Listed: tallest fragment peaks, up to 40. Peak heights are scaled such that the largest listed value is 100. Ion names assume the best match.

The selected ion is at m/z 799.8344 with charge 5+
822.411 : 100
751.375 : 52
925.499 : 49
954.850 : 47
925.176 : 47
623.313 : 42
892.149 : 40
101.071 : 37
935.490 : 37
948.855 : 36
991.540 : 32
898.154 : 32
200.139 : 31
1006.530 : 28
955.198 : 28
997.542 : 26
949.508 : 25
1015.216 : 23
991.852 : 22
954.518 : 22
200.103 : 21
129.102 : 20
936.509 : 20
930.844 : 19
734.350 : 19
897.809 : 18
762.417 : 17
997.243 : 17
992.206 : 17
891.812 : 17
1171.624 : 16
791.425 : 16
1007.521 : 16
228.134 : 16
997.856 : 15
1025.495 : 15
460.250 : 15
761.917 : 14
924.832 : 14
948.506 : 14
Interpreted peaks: y_4 460.250, y_5 +Y 623.313, y_6 +Q 751.375, y_7 +A 822.411, y_8 +L 935.490, y_9 +A 1006.530, b_2 +QV 228.134, b_25(3+) 897.809, b_26(3+) +V 930.844, b_27(3+) +A 954.518, y_1-18 129.102, y_6-17 734.350, a_1 101.071, a_2 200.139, b_27(3+) M+1 954.850
Likeliest peptide: QVAAANLDVARKQLELLLAGSREEDVAQALAQYNQAK
Chance of being right: 90%
PTMs: none | Chemical formula: C172H288N52O57 | Share of listed intensity explained: 46% | Cleavages seen: 10 of 36 | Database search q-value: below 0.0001 | Protein match: Secretion protein HlyD family protein (Amuc_1382, B2UKT3) | Protein positions: 155-191 | Species: Akkermansia muciniphila | Precursor neutral mass: 3994.136 Da | Order not fixed by the main ion series: Q1-V2, A3-D25, N34-K37

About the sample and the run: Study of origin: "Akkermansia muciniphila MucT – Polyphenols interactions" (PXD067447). Derived from Akkermansia muciniphila ATCC BAA-835. Proteins were cut into peptides with trypsin. The spectra come from Orbitrap Exploris 480, and fragmentation was by HCD.